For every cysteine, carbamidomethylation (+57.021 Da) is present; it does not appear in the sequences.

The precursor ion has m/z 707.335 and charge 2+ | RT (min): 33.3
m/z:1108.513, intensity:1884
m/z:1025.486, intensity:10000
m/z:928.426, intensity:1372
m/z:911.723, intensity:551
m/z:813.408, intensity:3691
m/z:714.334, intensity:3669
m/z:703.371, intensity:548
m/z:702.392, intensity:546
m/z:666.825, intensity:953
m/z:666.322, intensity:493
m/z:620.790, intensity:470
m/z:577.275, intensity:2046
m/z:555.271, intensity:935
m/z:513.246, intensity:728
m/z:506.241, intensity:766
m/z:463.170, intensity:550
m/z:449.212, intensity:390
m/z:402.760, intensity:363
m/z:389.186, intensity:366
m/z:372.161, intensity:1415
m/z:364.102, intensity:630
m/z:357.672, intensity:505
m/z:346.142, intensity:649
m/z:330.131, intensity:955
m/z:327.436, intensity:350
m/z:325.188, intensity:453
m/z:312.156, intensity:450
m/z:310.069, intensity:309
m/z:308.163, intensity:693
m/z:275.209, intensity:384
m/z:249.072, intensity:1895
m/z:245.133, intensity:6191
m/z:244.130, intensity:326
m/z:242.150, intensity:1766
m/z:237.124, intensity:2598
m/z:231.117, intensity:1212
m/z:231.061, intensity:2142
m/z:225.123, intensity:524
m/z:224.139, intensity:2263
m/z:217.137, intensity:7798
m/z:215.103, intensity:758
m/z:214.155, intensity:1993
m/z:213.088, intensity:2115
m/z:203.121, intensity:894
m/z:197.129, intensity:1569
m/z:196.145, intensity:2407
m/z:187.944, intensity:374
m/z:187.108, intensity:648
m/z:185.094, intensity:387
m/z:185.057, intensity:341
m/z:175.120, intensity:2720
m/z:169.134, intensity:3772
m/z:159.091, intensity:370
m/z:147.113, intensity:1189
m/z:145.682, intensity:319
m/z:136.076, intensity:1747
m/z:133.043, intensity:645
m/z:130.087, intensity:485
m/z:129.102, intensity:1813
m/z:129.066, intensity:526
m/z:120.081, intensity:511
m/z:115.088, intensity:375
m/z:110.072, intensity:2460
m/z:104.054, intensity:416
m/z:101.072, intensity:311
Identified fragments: 175.120 y1 +R, 506.241 y4 +MAE, 577.275 y5 +A, 714.334 y6 +H, 357.672 y6(2+), 813.408 y7 +V, 928.426 y8 +D, 1025.486 y9 +P, 513.246 y9(2+), 242.150 b2 +QL, 389.186 b3 +M[Oxidation], 224.139 b2-H2O, 225.123 b2-NH3, 325.188 b3-CH4SO, 372.161 b3-NH3, 101.072 a1, 214.155 a2, 312.156 int(PDV), 449.212 int(PDVH), 104.054 M immonium, 110.072 H immonium
Candidate sequences:
1) QLM[Oxidation]PDVHAMAER, probability 0.99
Modifications: oxidation on M3
Chemical formula: C58H96N18O19S2
Monoisotopic mass: 1412.6541 Da
Matched intensity: 41%
Measured neutral mass: 1412.655 Da
Residues the ladder does not order: Q1-L2, M9-E11

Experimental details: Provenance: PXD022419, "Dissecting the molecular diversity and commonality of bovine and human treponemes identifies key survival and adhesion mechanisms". Conditions of this sample: organism: Treponema sp. T19; material: cell pellet. Proteins were proteolysed with trypsin. Instrument | Q Exactive.